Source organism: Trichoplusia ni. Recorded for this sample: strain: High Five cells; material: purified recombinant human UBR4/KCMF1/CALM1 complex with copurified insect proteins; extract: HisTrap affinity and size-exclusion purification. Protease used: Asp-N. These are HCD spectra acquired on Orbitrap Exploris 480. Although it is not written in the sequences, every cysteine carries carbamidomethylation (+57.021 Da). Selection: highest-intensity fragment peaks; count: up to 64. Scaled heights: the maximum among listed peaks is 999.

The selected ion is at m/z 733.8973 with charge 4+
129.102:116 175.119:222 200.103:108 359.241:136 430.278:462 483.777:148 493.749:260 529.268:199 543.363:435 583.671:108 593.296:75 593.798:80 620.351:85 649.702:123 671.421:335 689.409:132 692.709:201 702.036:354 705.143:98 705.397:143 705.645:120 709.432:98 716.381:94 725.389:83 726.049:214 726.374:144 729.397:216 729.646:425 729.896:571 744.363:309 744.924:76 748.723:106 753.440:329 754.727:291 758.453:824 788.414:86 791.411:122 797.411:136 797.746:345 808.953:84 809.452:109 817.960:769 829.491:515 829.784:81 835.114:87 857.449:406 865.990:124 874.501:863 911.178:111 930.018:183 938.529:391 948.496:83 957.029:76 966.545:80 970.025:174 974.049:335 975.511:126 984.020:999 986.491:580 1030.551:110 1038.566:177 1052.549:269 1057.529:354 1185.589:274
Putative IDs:
#1 DSQVRSALEAQLEQLRAAHASQLAALR [99%]
Modifications: none
Monoisotopic mass: 2931.5639 Da
Precursor error: -1.3 ppm
Intensity explained: 87%
Bond coverage: 18 of 26
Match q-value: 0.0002
Protein: Kinesin-like protein (LOC113504608, A0A7E5WR31)
Protein's organism: Trichoplusia ni
Observed mass: 2931.560 Da
Annotated peaks:
984.020 → b18++
874.501 → y16++
758.453 → y7
817.960 → y15++
986.491 → b9
729.896 → precursor-NH3++++ isotope
829.491 → y8
430.278 → y4
543.363 → y5
729.646 → precursor-NH3++++
857.449 → b8
938.529 → y17++
702.036 → b19+++
1057.529 → b10
797.746 → b22+++ isotope
671.421 → y6
974.049 → y18++
753.440 → y14++
744.363 → b7
754.727 → b21+++
1185.589 → b11
1052.549 → b19++
493.749 → b9++
175.119 → y1
729.397 → precursor-H2O++++
529.268 → b10++
930.018 → y17-NH3++
1038.566 → y19++
483.777 → y9++
705.397 → y26++++ isotope
359.241 → y3
797.411 → b22+++
689.409 → y13++
975.511 → b18-NH3++
865.990 → y16-NH3++
649.702 → y18+++
705.645 → y26++++ 2nd isotope
809.452 → y15-NH3++
200.103 → internal AQ
705.143 → y26++++
835.114 → b23+++
808.953 → y15-H2O++
948.496 → b17++
593.798 → b11++ isotope
966.545 → y9
744.924 → y14-NH3++
593.296 → b11++